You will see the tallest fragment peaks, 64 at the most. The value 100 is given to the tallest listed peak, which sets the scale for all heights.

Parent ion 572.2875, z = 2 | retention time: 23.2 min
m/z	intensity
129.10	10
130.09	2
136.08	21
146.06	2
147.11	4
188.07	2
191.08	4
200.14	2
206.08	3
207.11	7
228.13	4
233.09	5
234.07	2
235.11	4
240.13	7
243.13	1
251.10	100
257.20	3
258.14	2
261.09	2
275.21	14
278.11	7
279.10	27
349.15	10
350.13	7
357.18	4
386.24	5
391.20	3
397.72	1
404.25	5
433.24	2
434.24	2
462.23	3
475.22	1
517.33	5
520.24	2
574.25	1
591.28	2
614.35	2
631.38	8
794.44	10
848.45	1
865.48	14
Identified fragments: 147.11 = y1, 275.21 = y2, 404.25 = y3, 517.33 = y4, 631.38 = y5, 794.44 = y6, 397.72 = y6^2, 865.48 = y7, 433.24 = y7^2, 279.10 = b2, 350.13 = b3, 129.10 = y1-H2O, 130.09 = y1-NH3, 257.20 = y2-H2O, 386.24 = y3-H2O, 614.35 = y5-NH3, 848.45 = y7-NH3, 261.09 = b2-H2O, 251.10 = a2, 200.14 = internal-NL-CO, 207.11 = internal-YA-CO, 228.13 = internal-NL, 235.11 = internal-YA, 240.13 = internal-EK-H2O, 243.13 = internal-LE, 258.14 = internal-EK, 278.11 = internal-YN, 349.15 = internal-AYN, 357.18 = internal-NLE, 391.20 = internal-YNL, 462.23 = internal-AYNL, 520.24 = internal-YNLE, 136.08 = imm. Y
ID: DYAYNLEKK
Confidence in the match: high
Other contenders: nothing close
Modified residues: none | Error: -0.3 ppm | Intensity explained: 93%

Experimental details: Sample details: run type: standard. The method of fragmentation was HCD. These are synthetic peptides, not a digest.